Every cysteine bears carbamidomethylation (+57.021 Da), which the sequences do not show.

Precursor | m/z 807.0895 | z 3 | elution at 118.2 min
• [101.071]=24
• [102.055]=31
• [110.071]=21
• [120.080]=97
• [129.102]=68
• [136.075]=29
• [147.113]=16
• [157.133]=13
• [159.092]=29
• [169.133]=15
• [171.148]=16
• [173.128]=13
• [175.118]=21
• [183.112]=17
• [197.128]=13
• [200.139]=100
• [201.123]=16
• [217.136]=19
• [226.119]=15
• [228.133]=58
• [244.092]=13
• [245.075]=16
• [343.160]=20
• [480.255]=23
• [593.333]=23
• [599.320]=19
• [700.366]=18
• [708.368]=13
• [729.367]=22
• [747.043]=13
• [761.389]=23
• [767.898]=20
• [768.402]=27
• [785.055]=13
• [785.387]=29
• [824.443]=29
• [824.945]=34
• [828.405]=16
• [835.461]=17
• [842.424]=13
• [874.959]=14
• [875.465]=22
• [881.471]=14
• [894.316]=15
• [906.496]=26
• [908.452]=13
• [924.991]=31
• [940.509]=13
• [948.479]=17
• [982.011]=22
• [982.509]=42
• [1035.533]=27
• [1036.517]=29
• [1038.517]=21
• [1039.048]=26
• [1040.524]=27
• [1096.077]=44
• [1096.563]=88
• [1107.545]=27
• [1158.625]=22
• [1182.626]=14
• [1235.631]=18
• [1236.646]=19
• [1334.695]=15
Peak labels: 175.118 y1 +R; 480.255 y4 +TGF; 593.333 y5 +L; 835.461 y7 +EL; 906.496 y8 +A; 1035.533 y9 +E; 1182.626 y10 +F; 761.389 y13++ +PNQ; 171.148 a2; 101.071 Imm-Q; 102.055 Imm-E; 120.080 Imm-F
Ranked matches:
- VVPVASMLTPNQFEAELLTGFR	90%
Mods: none | Calculated monoisotopic mass: 2418.2617 Da | Precursor mass error: -6.2 ppm | Bonds covered: 8 of 21 | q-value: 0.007 | Neutral mass: 2418.247 Da

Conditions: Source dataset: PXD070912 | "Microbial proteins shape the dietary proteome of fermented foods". Metaproteomic survey of 17 fermented foods, each analysed in triplicate, to measure how much microbial protein contributes to the food proteome. This subset holds three tempeh runs. Conditions of this sample: material: tempeh; extract: SDS lysate, S-Trap tryptic peptides. Cleaved with trypsin. Which instrument and fragmentation? Orbitrap Exploris 480 and HCD.